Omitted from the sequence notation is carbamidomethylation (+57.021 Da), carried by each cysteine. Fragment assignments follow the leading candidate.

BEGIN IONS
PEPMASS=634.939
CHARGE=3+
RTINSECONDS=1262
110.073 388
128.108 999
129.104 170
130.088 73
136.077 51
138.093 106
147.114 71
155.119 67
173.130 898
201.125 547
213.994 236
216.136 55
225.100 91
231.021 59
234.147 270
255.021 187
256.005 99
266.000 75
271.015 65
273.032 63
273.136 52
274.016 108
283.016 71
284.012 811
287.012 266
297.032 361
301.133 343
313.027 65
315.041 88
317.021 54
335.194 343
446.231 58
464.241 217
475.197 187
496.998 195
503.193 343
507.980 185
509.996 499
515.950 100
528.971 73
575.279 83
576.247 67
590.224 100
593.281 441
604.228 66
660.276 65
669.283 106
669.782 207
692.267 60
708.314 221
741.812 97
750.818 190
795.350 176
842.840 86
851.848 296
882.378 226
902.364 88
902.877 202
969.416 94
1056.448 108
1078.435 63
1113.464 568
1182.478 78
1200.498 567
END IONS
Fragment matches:
110.073	imm H
129.104	y1-H2O
130.088	y1-NH3
136.077	imm Y
147.114	y1
173.130	a2
201.125	b2
216.136	y2-H2O
225.100	int. HS
234.147	y2
273.136	int. YH-CO
301.133	int. YH
335.194	y3
446.231	y4-H2O
464.241	y4
503.193	int. SDYH
575.279	y5-H2O
593.281	y5
660.276	y13-H2O^2
669.283	y13^2
708.314	y6
741.812	y14-H2O^2
750.818	y14^2
795.350	y7
842.840	y16-H2O^2
851.848	y16^2
882.378	y8
902.364	y17^2
969.416	y9
1056.448	y10
1113.464	y11
1182.478	y12-H2O
1200.498	y12
Best candidate: VTSDYHSGSSSSDEETSK
Reliability: very strong, 99%
Modified residues: none; Chemical formula: C75H115N21O37; Calculated mass: 1901.7763 Da; Share of listed intensity explained: 56%; Species: Homo sapiens; Precursor neutral mass: 1901.795 Da; Order not fixed by the main ion series: S3-D4

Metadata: Sampled organism(s): Homo sapiens. Digestion protease: trypsin. The fragments were produced by HCD.